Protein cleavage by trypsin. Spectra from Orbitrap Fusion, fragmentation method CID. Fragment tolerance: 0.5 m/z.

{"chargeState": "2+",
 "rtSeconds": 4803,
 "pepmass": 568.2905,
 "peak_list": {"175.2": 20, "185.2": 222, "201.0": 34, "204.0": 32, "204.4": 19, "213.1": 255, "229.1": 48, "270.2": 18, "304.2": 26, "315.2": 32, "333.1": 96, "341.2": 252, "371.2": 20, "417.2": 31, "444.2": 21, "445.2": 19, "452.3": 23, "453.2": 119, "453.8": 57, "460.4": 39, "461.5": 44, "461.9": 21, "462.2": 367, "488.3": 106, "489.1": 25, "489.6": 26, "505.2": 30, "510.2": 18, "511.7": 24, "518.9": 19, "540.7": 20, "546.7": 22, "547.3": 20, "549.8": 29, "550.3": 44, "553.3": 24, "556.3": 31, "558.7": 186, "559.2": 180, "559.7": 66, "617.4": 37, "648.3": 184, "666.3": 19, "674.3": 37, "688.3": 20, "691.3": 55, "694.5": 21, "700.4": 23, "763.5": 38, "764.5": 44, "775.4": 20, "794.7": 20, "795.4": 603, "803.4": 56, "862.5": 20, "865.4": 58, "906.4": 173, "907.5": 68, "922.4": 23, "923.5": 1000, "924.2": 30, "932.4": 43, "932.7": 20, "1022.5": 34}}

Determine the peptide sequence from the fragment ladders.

The precursor at m/z 568.2905, charge 2+, has a neutral mass of 1134.566 Da.

Reading from the C-terminal end, the y series starts at water plus a proton (19.018):
y2 204.0: +185.0 = tentatively A + N, or G + K/Q, order unknown
y3 333.1: +129.1 = E
y4 462.2: +129.1 = E
y5 648.3: +186.1 = W
y6 795.4: +147.1 = F
y7 923.5: +128.1 = K/Q
y8 1022.5: +99.0 = V
The last y ion falls 113.1 short of MH+, which corresponds to L/I

b ions: N-terminus first, starting mass one proton (1.007):
b2 213.1: +212.1 = tentatively D + P, or L/I + V, order unknown
b3 341.2: +128.1 = K/Q
b4 488.3: +147.1 = F
b5 674.3: +186.0 = W
b6 803.4: +129.1 = E
b7 932.4: +129.0 = E
Difference between MH+ less water and the last b ion: 185.2 = tentatively A + N, or G + K/Q, order unknown

Partial sequence: LV(K/Q)FWEE[185.0 Da]. Each L may be isoleucine.

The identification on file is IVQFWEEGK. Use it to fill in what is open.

185.0: GK, 185.116 by calculation
The whole peptide comes to 1134.571 Da, against 1134.566 measured.

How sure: 0.99
Peak labels:
- a2, 185.2
- y2, 204.0
- b2, 213.1
- y3-18, 315.2
- y3, 333.1
- b3, 341.2
- y4-18, 444.2
- y7-18^2, 453.2
- y4, 462.2
- b4, 488.3
- b4+i, 489.1
- y8^2, 511.7
- prec-18^2, 559.2
- y5, 648.3
- b5, 674.3
- a6, 775.4
- y6, 795.4
- b6, 803.4
- y7-17, 906.4
- y7-17+i, 907.5
- y7, 923.5
- b7, 932.4
- y8, 1022.5